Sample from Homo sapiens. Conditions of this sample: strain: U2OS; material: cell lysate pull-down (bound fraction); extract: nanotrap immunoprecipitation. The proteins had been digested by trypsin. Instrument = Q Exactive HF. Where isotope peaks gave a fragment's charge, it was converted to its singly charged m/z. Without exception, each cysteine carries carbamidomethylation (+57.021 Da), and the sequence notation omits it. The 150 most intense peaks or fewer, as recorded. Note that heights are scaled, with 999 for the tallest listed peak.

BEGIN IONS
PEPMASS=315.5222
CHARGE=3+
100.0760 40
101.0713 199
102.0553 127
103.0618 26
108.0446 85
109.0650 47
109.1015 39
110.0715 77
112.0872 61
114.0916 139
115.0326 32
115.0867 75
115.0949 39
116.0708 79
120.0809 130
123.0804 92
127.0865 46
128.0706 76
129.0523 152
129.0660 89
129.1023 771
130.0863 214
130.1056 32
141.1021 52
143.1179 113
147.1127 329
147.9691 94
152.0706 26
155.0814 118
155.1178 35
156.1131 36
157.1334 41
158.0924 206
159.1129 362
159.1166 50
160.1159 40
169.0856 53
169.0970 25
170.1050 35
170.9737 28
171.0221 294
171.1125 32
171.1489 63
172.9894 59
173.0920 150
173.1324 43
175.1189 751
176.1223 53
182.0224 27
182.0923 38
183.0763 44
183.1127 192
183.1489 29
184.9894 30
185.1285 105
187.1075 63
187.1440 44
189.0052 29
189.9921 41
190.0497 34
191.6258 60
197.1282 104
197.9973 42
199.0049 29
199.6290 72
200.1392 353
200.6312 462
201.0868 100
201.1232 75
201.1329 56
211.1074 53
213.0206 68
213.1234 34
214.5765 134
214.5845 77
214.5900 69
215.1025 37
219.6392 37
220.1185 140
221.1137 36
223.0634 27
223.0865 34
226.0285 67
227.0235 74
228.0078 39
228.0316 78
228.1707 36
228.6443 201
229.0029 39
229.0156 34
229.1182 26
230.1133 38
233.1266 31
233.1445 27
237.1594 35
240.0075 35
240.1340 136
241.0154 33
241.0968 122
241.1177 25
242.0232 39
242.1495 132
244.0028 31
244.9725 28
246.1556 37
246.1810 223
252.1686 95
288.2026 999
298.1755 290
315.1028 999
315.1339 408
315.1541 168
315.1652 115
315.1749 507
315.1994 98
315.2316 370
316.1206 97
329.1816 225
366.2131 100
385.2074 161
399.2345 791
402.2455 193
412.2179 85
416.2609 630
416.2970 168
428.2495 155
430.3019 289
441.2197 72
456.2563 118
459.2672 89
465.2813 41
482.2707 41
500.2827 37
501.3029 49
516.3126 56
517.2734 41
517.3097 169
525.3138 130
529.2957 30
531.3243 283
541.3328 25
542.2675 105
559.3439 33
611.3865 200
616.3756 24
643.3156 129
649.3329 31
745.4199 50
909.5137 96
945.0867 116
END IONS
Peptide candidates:
1. AKEVTQLR (0.99)
Chemical formula: C40H73N13O13; Calculated monoisotopic mass: 943.5451 Da; Cleavages seen: 6 of 7; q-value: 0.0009; Protein: Keratin, type I cytoskeletal 9 (KRT9, P35527); Location: 367-374; Precursor neutral mass: 943.545 Da; Cleavage: one end was not made by the enzyme
Peaks accounted for: 175.1189 y1; 288.2026 y2; 416.2609 y3; 517.3097 y4; 616.3756 y5; 745.4199 y6; 200.1392 b2; 329.1816 b3; 428.2495 b4; 529.2957 b5; 158.0924 y1-NH3; 399.2345 y3-NH3; 500.2827 y4-NH3; 183.1127 b2-NH3; 501.3029 a5; 101.0713 imm Q; 102.0553 imm E; 112.0872 imm R-NH3; 176.1223 y1 isotope